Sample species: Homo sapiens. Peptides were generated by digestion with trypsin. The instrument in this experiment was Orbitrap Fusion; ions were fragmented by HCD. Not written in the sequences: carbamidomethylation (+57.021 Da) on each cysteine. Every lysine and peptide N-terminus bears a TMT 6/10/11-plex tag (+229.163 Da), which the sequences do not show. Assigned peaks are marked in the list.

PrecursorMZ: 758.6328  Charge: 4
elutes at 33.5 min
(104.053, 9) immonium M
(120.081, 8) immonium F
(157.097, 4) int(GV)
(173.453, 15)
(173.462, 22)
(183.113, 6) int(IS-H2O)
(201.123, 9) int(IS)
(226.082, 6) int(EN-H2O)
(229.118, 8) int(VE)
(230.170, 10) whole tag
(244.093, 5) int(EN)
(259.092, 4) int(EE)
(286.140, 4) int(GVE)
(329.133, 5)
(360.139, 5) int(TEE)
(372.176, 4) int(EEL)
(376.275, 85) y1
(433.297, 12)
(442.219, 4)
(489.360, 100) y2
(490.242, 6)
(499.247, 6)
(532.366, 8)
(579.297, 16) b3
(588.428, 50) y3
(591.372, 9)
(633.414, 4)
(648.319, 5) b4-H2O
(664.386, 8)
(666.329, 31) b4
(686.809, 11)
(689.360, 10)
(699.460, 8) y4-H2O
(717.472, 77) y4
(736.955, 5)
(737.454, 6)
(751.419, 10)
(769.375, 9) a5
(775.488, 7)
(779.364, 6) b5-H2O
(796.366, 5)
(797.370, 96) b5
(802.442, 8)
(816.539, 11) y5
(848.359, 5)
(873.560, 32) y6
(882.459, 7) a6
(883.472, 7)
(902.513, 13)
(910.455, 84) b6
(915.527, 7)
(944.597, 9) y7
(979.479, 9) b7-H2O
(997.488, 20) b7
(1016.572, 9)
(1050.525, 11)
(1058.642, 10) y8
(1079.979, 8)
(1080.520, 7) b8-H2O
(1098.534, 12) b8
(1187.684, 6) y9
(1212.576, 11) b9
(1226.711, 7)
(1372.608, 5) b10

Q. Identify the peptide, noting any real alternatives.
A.
1) SFDSMISTNCTEELENAGVEVLK [99%]
Likely interfering peptide: SALYSPSDPLTLLQADTVR, charge 3, m/z 759.42; its peaks: 664.386: b4, 689.360: y6, 751.419: b5, 802.442: y7, 915.527: y8, 1016.572: y9, 1050.525: b8, 1226.711: y11